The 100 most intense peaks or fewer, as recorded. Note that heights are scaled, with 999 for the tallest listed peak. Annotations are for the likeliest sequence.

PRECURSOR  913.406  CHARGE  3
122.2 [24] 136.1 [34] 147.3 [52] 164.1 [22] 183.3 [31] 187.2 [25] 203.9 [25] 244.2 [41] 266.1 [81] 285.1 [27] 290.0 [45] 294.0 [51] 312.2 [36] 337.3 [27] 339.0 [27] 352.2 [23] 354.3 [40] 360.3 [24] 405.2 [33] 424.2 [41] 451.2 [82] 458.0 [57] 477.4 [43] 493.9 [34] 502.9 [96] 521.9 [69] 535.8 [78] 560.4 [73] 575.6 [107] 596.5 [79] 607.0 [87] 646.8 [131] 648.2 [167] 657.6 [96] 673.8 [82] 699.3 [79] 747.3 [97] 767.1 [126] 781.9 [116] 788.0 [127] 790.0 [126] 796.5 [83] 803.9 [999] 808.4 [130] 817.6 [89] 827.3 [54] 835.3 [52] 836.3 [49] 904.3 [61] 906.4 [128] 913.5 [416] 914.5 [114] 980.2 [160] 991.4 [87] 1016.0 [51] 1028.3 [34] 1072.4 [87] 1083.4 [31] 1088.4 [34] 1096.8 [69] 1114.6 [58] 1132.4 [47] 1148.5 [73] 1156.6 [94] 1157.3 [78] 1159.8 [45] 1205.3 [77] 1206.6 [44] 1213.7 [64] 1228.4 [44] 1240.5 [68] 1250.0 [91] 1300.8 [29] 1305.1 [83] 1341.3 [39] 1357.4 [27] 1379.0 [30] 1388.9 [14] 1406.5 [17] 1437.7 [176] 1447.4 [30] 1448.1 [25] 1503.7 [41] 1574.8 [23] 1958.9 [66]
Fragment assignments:
m/z 147.3: y1 +K
m/z 904.3: y8
m/z 991.4: y9 +S
m/z 575.6: y11++ +SA
m/z 1206.6: y12 +G
m/z 1406.5: y14 +AE
m/z 1503.7: y15 +P
m/z 1574.8: y16 +A
m/z 788.0: y16++
m/z 1958.9: y20
m/z 980.2: y20++
m/z 1072.4: y22++ +NA
m/z 1156.6: y24++ +PA
m/z 1205.3: y25++ +P
m/z 803.9: y25+++
m/z 1240.5: y26++ +A
m/z 1305.1: y27++ +E
m/z 767.1: b16++
m/z 1132.4: y11-NH3
m/z 312.2: b3-H2O
Ranked matches:
1. EEAPPANAPDGDAPAEGSASAGEKENEK	near certain
Modified residues: none
Chemical formula: C111H172N32O49
Calculated monoisotopic mass: 2737.1951 Da
From protein: Heterochromatin protein 1-binding protein 3 (hp1bp3, A0A8M1NV21)
Position in protein: 13-40
Taxon: Danio rerio
Order taken from the database: P5-A6, N7-A8, P9-D12, A15-E16, S18-A19, A21-E27

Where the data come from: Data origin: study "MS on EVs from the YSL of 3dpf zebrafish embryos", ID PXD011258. Source organism: Danio rerio. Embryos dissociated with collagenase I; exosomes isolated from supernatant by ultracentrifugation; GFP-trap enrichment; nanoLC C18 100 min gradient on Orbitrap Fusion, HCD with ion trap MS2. Conditions of this sample: material: extracellular vesicles. Digest: trypsin. Recorded with HCD fragmentation (instrument: LTQ Orbitrap). MS2 resolution: low (0.5 m/z tolerance).